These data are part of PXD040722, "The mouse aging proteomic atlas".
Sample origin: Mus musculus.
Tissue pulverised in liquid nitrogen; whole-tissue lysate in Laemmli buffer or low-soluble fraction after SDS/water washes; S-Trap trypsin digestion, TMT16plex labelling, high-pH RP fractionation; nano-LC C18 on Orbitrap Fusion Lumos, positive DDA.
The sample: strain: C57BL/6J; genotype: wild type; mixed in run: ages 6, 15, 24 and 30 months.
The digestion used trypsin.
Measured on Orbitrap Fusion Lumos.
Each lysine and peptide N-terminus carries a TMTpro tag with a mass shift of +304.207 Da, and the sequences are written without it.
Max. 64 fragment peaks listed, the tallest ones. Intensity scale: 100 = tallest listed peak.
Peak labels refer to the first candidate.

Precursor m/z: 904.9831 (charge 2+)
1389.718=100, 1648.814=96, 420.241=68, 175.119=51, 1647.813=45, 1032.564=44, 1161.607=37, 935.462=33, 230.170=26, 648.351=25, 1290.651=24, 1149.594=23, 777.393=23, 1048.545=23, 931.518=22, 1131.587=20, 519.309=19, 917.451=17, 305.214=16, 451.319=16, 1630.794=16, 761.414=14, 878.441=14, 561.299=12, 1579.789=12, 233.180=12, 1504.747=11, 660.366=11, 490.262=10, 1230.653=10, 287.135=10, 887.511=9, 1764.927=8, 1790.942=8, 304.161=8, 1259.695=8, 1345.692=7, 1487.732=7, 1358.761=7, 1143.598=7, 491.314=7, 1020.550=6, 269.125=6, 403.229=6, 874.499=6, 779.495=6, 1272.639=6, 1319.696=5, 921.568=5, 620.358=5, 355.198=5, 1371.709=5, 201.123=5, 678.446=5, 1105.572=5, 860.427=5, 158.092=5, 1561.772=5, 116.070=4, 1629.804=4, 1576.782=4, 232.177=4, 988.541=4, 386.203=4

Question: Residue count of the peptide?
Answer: Peptide length = 14 residues.

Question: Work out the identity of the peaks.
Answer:
175.119 y1 +R
304.161 y2 +E
403.229 y3 +V
490.262 y4 +S
561.299 y5 +A
660.366 y6 +V
761.414 y7 +T
874.499 y8 +I
931.518 y9 +G
1032.564 y10 +T
1161.607 y11 +E
1290.651 y12 +E
1389.718 y13 +V
420.241 b1 +D
519.309 b2 +V
648.351 b3 +E
777.393 b4 +E
878.441 b5 +T
935.462 b6 +G
1048.545 b7 +I
1149.594 b8 +T
1319.696 b10 +VA
158.092 y1-NH3
287.135 y2-NH3
386.203 y3-NH3
1143.598 y11-H2O
1272.639 y12-H2O
1371.709 y13-H2O
860.427 b5-H2O
917.451 b6-H2O
1131.587 b8-H2O
1230.653 b9-H2O
491.314 a2
620.358 a3
1020.550 a7
201.123 internal TV
305.214 whole tag

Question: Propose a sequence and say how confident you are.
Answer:
1. DVEETGITVASVER: 0.99

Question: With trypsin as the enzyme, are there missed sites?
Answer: No.

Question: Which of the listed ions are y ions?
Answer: y1, y2, y3, y4, y5, y6, y7, y8, y9, y10, y11, y12 and y13.

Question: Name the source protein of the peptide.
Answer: Zinc finger CCCH domain-containing protein 15 (Zc3h15, Q3TIV5), residues 341 to 354.